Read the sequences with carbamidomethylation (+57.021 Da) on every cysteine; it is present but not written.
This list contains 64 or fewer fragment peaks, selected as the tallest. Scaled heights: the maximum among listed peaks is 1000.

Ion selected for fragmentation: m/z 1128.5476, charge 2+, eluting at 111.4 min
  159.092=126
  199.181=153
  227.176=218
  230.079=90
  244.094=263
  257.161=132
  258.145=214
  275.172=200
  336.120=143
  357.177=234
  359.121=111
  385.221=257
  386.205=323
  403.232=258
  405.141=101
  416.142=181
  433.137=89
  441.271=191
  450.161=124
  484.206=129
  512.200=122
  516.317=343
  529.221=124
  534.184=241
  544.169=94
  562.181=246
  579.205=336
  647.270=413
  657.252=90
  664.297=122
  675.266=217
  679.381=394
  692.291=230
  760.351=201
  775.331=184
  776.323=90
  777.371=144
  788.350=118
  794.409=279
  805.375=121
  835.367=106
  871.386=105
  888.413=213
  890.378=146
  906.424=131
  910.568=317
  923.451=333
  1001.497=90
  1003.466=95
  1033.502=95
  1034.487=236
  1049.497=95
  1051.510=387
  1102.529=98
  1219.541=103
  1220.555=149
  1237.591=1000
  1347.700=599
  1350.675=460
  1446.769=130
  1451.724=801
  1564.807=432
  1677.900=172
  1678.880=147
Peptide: YGDNELLTLWQEDYLQQK
Confidence: very high, 99%
Elemental formula: C102H150N24O34; Calculated monoisotopic mass: 2255.0746 Da; Precursor error: +2.7 ppm; Matched intensity: 69%; Bonds covered: 14 of 17; From protein: La protein homolog (A0A8R1WIK7); Precursor neutral mass: 2255.081 Da
Marked peaks: 159.09 Imm-W | 230.08 internal DN | 244.09 internal NE | 257.16 y2-H2O | 258.15 y2-NH3 | 275.17 y2 | 336.12 b3 | 357.18 internal NEL | 359.12 internal DNE | 385.22 y3-H2O | 386.21 y3-NH3 | 403.23 y3 | 416.14 internal GDNE | 433.14 b4-NH3 | 450.16 b4 | 516.32 y4 | 562.18 b5-NH3 | 579.21 b5 | 664.30 a6 | 675.27 b6-NH3 | 679.38 y5 | 692.29 b6 | 788.35 b7-NH3 | 794.41 y6 | 805.38 b7 | 888.41 b8-H2O | 906.42 b8 | 923.45 y7 | 1001.50 b9-H2O | 1033.50 y8-H2O | 1034.49 y8-NH3 | 1051.51 y8 | 1220.56 y9-NH3 | 1237.59 y9 | 1350.68 y10 | 1451.72 y11 | 1564.81 y12 | 1677.90 y13
Likely co-fragmented peptide: ILVDIEKVPYEQAWDLVVK, 2+, precursor 1129.13. Ions: 227.18 b2 | 441.27 b4 | 910.57 b8 | 1347.70 y11 | 1446.77 y12

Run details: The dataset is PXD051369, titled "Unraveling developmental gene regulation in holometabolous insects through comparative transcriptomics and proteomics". Organism(s): Bombyx mori. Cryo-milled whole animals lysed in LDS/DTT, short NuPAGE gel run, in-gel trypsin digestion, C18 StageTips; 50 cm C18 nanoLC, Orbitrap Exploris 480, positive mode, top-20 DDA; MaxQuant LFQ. Digestion protease: trypsin. Instrument: Orbitrap Exploris 480; fragmentation: HCD.